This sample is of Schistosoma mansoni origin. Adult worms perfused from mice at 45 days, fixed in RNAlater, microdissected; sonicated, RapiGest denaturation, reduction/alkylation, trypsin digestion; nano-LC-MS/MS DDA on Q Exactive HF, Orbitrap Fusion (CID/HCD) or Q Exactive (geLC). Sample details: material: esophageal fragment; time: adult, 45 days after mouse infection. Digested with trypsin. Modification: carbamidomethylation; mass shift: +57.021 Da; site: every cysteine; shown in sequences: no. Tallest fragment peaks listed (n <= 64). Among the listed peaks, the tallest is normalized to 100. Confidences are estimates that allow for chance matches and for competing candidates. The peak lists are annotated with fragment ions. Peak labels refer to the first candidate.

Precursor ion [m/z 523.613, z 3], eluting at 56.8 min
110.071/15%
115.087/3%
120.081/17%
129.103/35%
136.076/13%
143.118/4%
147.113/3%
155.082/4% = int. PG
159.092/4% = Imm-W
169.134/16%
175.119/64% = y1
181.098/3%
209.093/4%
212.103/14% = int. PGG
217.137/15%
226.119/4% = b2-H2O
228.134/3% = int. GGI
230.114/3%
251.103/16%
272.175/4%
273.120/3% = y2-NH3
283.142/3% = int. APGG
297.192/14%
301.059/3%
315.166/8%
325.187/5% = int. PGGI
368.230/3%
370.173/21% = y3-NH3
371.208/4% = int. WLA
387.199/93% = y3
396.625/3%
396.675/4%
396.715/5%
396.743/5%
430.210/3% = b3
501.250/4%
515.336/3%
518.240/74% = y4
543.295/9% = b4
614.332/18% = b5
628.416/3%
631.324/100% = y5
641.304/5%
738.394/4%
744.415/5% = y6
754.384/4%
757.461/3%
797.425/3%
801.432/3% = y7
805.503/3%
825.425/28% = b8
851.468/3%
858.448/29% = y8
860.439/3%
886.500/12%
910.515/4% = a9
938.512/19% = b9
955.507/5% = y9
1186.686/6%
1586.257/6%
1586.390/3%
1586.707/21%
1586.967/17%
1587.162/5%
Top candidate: DKWLAPGGIIMPDR
Estimated probability: 98%
PTMs: none
Intensity explained: 63%
Protein match: type I protein arginine methyltransferase (PRMT1, Q4PLC2)
Location: 165-178
Taxon: Schistosoma mansoni
Neutral mass: 1567.817 Da
Stretches of unproven order: D1-W3, P12-D13